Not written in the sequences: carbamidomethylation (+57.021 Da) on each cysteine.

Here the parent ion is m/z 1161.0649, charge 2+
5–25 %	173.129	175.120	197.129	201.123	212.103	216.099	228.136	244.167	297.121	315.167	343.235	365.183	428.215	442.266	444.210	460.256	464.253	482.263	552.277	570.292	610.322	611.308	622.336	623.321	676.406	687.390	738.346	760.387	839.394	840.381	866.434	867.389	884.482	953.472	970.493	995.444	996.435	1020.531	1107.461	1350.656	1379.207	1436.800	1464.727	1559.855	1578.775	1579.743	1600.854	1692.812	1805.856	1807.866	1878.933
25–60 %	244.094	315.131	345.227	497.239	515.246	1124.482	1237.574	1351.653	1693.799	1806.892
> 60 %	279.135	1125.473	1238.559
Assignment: SINEALNDLLIEEEDYN[Deamidated]GLR - 99%
Calculated mass: 2320.1071 Da; Mass error: +3.5 ppm; Cleavages seen: 17 of 19; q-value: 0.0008; Protein match: Clathrin heavy chain (NEMVEDRAFT_v1g163153, A7RVC0); Precursor neutral mass: 2320.115 Da
Peaks accounted for:
175.120	y1
345.227	y3
460.256	y4
623.321	y5
738.346	y6
867.389	y7
996.435	y8
1125.473	y9
1238.559	y10
1351.653	y11
1464.727	y12
1579.743	y13
1693.799	y14
1806.892	y15
201.123	b2
315.167	b3
444.210	b4
515.246	b5
970.493	b9
1107.461	y9-H2O
497.239	b5-H2O
610.322	b6-H2O
611.308	b6-NH3
839.394	b8-H2O
840.381	b8-NH3
953.472	b9-NH3
173.129	a2
216.099	int(NE-CO)
228.136	int(IN)
244.094	int(NE)
297.121	int(NEA-H2O)
315.131	int(NEA)
428.215	int(INEA)

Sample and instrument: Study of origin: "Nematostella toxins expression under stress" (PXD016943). Sample species: Nematostella vectensis. Recorded for this sample: material: whole polyps (3 females pooled); strain: North Carolina population; treatment: control (20 °C, normal conditions). Digestion enzyme: trypsin. The peptide ions were fragmented by HCD; the mass spectrometer was Q Exactive.